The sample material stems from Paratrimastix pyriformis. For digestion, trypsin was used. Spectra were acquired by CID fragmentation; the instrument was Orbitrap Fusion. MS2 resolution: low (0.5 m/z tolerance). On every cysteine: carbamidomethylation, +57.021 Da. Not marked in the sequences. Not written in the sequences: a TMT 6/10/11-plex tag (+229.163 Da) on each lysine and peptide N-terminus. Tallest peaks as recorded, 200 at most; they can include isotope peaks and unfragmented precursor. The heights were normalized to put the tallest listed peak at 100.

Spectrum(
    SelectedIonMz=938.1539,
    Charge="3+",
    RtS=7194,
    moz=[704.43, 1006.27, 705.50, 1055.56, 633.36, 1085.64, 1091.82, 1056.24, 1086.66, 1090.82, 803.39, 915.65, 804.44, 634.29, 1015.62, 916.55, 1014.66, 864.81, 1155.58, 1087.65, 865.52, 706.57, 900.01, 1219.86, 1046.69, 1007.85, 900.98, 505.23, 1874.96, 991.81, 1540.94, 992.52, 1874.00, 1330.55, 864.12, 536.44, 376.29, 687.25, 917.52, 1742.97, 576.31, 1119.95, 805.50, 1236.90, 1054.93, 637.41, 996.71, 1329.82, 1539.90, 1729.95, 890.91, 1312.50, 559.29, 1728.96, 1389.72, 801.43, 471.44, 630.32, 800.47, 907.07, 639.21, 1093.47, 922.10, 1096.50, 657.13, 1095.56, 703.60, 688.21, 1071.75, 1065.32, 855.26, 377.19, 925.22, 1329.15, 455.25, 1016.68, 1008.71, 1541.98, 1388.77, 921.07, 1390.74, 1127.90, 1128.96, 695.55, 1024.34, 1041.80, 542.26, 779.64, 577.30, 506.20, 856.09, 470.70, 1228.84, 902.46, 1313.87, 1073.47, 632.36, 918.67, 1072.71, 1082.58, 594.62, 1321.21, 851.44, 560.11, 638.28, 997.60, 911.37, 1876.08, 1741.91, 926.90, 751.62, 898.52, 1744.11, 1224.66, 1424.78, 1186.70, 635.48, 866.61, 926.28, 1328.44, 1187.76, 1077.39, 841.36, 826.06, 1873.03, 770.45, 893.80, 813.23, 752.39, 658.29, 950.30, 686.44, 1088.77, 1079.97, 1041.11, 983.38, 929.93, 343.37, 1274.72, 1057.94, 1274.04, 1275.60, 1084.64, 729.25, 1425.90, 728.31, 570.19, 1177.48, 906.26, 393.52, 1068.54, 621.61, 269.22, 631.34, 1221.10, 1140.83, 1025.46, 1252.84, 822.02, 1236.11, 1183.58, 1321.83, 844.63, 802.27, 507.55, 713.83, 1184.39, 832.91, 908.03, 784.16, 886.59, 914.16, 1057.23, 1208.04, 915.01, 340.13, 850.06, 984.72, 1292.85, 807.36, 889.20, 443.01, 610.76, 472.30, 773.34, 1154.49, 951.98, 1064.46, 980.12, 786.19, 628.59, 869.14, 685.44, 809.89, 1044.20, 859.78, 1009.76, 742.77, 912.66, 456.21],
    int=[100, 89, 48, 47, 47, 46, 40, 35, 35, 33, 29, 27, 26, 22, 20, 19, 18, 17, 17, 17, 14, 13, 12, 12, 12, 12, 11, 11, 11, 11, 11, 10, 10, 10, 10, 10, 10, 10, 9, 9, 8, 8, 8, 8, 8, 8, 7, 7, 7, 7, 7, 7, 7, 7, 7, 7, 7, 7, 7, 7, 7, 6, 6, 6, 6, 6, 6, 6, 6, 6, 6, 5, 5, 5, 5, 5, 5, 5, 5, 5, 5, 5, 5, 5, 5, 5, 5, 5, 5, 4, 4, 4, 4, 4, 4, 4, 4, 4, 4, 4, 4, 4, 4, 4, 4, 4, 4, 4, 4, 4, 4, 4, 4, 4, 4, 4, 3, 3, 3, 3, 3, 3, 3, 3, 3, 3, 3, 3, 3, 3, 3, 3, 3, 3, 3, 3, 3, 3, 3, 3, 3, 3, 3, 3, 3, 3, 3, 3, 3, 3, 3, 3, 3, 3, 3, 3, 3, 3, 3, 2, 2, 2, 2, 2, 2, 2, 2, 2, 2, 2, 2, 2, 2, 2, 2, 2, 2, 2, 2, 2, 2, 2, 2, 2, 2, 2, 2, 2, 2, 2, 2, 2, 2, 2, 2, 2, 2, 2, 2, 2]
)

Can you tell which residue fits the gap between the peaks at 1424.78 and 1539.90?
The peaks are 115.12 apart, matching aspartate (D) with residue mass 115.03.

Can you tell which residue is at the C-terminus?
Lysine [K].

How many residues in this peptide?
The peptide has 23 residues.

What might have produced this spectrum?
LSEAGLDVAPEIDSDMHVAGAEK
Match probability: 0.99

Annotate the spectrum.
343.37 b1; 376.29 y1; 505.23 y2; 506.20 y2+i; 536.44 y8²⁺; 576.31 y3; 630.32 b4; 631.34 b4+i; 633.36 y4; 634.29 y4+i; 637.41 y10²⁺; 704.43 y5; 705.50 y5+i; 800.47 b6; 803.39 y6; 864.81 y14²⁺; 900.01 y15²⁺; 915.65 b7; 916.55 b7+i; 1014.66 b8; 1071.75 y8; 1072.71 y8+i; 1085.64 b9; 1086.66 b9+i; 1090.82 b19²⁺; 1091.82 y19²⁺; 1186.70 y9; 1187.76 y9+i; 1388.77 y11; 1424.78 b12; 1425.90 b12+i; 1539.90 b13; 1741.91 b15; 1873.03 b16

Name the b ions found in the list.
b1, b4, b6, b7, b8, b9, b12, b13, b15, b16 and b19.